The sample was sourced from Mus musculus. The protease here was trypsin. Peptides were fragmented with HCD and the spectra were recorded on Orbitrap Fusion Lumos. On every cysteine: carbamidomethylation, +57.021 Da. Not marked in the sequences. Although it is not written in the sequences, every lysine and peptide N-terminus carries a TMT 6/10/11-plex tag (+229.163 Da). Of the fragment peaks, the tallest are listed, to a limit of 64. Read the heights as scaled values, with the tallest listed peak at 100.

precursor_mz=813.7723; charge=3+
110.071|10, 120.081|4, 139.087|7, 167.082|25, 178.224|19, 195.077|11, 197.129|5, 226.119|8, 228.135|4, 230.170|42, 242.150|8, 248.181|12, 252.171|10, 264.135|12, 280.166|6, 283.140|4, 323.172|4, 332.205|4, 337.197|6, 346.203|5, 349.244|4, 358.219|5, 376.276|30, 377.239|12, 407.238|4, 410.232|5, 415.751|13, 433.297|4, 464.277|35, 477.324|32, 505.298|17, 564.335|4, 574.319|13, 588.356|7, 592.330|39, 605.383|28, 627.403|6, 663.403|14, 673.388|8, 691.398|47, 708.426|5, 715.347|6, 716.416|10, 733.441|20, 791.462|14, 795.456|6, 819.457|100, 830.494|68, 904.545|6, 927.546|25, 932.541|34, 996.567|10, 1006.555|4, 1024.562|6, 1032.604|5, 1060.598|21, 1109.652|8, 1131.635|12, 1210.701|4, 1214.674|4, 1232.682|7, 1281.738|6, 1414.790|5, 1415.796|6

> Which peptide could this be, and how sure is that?
FQSVQIQATLS[Phospho]PPQQTK (99%)

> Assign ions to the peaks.
- immonium F, 120.08
- internal PQ, 226.12
- internal VQ, 228.14
- intact tag, 230.17
- internal QI, 242.15
- internal PPQ, 323.17
- a1, 349.24
- y4-H2O++, 358.22
- y1, 376.28
- b1, 377.24
- y5-NH3++, 407.24
- y5++, 415.75
- y6++, 464.28
- y2, 477.32
- b2, 505.30
- a3, 564.34
- b3-H2O, 574.32
- y3-NH3, 588.36
- b3, 592.33
- y3, 605.38
- a4, 663.40
- b4-H2O, 673.39
- b4, 691.40
- y4-NH3, 716.42
- y4, 733.44
- a5, 791.46
- b5, 819.46
- y5, 830.49
- a6, 904.55
- y6, 927.55
- b6, 932.54
- y7-H3PO4, 996.57
- a7, 1032.60
- b7, 1060.60
- y8-H3PO4, 1109.65
- b8, 1131.64
- y9-H3PO4, 1210.70
- b9-H2O, 1214.67
- b9, 1232.68
- y10-H3PO4, 1281.74
- b11-H3PO4, 1414.79
- b11-H3PO4 isotope, 1415.80

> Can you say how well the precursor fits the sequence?
Error in ppm: -1.0 (calculated m/z 813.7732).

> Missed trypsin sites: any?
None present.